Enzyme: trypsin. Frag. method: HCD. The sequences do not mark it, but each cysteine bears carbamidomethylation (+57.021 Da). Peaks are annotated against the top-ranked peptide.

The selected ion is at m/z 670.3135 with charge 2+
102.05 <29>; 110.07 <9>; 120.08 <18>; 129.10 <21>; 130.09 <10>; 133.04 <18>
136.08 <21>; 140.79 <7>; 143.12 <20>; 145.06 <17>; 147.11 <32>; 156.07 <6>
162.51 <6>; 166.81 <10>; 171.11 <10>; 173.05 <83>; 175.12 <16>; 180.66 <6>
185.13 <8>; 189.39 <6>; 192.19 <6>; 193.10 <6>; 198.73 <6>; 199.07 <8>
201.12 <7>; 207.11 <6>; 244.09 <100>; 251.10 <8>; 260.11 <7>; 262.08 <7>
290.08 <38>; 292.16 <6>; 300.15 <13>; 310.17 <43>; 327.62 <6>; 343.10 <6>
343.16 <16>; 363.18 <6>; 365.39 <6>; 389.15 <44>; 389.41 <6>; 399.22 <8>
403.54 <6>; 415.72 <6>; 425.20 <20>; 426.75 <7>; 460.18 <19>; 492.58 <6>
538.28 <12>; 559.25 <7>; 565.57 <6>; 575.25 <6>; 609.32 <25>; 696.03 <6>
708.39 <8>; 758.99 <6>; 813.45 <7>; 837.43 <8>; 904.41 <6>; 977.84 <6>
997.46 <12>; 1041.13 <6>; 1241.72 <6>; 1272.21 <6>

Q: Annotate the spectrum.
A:
147.11: y1 +K
310.17: y2 +Y
425.20: y3 +D
538.28: y4 +L
609.32: y5 +A
708.39: y6 +V
837.43: y7 +E
997.46: y8 +C
173.05: b1 +[Carbamyl]-E
244.09: b2 +A
343.16: b3 +V
129.10: y1-H2O
130.09: y1-NH3
292.16: y2-H2O
145.06: a1
143.12: internal AV-CO
171.11: internal AV
185.13: internal AL
260.11: internal VC
262.08: internal CE-CO
290.08: internal CE
300.15: internal EVA
389.15: internal VCE
399.22: internal VALD
460.18: internal AVCE
102.05: E immonium
133.04: C(cam) immonium
136.08: Y immonium

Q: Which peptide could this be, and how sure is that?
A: [Carbamyl]-EAVCEVALDYK - 99%

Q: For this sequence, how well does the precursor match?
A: The theoretical m/z is 670.3136, which gives an error of -0.1 ppm.

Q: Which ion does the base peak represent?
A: Identity of m/z 244.09: b2 - the first 2 residues (EA), charge 1+.